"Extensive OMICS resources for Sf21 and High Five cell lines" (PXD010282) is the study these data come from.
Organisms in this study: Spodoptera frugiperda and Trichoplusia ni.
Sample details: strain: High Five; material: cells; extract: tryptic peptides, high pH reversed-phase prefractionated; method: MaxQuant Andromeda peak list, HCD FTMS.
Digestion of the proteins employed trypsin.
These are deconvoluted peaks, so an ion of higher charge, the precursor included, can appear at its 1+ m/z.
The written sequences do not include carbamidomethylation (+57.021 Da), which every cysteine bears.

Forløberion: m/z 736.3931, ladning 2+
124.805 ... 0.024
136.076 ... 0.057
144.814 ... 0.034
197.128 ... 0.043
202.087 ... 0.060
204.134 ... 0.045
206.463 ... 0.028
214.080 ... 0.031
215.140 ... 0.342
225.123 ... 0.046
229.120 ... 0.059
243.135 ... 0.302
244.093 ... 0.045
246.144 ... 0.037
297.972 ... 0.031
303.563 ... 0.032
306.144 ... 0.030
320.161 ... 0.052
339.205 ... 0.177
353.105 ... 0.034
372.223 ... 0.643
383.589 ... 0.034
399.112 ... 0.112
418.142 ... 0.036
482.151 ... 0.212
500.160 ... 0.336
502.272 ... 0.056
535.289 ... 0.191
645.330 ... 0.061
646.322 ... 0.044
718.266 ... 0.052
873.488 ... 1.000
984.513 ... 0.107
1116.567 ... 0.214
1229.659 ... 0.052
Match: ELLDQPLQYPAGK
Confidence: 0.99
PTMs: none
Error: -0.1 ppm
Matched intensity: 71%
Backbone bonds with an ion: 6 of 12
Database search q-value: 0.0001
Source protein: Uncharacterized protein LOC113509006 isoform X1 (LOC113509006, A0A7E5X5W4)
Species: Trichoplusia ni
Observed mass: 1470.772 Da
Order taken from the database: E1-L2, D4-Q5, P6-Q8, P10-A11, G12-K13
Assignments:
m/z 204.134: y2
m/z 372.223: y4
m/z 535.289: y5
m/z 873.488: y8
m/z 1116.567: y10
m/z 1229.659: y11
m/z 243.135: b2
m/z 646.322: y6-NH3
m/z 984.513: y9-NH3
m/z 225.123: b2-H2O
m/z 215.140: a2
m/z 229.120: internal-LD
m/z 244.093: internal-DQ
m/z 339.205: internal-QPL
m/z 136.076: Y immonium